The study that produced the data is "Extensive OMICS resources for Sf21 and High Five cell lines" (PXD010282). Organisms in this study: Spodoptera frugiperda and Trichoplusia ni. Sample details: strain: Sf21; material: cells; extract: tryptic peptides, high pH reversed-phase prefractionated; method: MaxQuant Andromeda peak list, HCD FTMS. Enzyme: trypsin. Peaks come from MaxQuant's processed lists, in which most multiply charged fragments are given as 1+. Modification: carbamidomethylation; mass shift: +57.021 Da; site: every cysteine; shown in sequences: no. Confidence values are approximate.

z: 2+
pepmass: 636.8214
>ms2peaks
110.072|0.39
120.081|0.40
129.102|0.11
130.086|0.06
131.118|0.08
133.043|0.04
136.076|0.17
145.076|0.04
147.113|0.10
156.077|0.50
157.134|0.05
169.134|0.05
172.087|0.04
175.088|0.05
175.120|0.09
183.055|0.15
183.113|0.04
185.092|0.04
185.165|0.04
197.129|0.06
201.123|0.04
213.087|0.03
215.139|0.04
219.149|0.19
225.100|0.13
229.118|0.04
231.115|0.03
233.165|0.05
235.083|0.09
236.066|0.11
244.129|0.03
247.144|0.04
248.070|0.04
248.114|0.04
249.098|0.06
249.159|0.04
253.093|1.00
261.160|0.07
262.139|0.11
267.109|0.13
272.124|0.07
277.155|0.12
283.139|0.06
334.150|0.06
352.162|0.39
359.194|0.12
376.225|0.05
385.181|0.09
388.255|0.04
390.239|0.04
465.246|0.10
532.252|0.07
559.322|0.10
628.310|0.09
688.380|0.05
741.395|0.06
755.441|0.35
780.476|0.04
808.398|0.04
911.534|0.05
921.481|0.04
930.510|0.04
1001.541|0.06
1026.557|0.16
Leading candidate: DHVLYLFTQH - near certain
Modified residues: none | Elemental formula: C60H85N15O16 | Theoretical neutral mass: 1271.6299 Da | Mass error: -1.3 ppm | Bond coverage: 7 of 9 | Precursor neutral mass: 1271.628 Da | Termini: one end was not made by the enzyme
Peaks accounted for: 156.077: y1, 385.181: y3, 532.252: y4, 808.398: y6, 921.481: y7, 253.093: b2, 352.162: b3, 465.246: b4, 628.310: b5, 741.395: b6, 267.109: y2-NH3, 235.083: b2-H2O, 334.150: b3-H2O, 225.100: a2, 233.165: internal LF-CO, 249.159: internal LY-CO, 261.160: internal LF, 277.155: internal LY, 376.225: internal VLY, 390.239: internal LYL, 110.072: Imm-H, 120.081: Imm-F, 136.076: Imm-Y